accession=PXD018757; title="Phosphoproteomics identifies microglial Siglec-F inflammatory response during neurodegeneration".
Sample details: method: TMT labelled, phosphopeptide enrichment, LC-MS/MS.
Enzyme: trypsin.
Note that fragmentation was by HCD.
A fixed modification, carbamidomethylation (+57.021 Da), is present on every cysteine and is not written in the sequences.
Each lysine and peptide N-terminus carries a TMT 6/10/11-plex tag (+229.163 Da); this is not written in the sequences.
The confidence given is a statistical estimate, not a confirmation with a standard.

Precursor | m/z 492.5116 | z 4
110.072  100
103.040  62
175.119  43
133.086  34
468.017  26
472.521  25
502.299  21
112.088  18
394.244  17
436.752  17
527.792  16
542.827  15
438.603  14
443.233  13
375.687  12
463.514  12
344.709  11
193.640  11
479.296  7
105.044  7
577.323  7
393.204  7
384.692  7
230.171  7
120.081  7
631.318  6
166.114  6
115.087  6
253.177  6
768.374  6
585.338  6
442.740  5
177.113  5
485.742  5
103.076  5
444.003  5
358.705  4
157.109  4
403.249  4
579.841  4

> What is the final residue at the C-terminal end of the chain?
Arginine (R)

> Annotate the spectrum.
175.119: y1+ +R, 166.114: y2++ +R, 393.204: y6++, 442.740: y7++ +V, 527.792: y9++ +GL, 577.323: y10++ +V, 193.640: b1++ +R, 485.742: b6++, 157.109: y1-H2O+, 443.233: y3-NH3+, 631.318: y5-NH3+, 768.374: y6-NH3+, 384.692: y6-NH3++, 358.705: b4-H3PO4++, 436.752: b6-H3PO4++, 542.827: b8-H3PO4++, 468.017: precursor-H3PO4++++, 110.072: imm H, 112.088: imm R-NH3, 120.081: imm F, 230.171: cleaved tag

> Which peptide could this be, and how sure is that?
RFS[Phospho]NVGLVHTSERR (99%)

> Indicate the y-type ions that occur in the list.
y1, y2, y6, y7, y9 and y10.

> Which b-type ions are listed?
b1 and b6.

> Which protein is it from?
SRC kinase signaling inhibitor 1 (Srcin1, Q9QWI6), residues 77 to 90.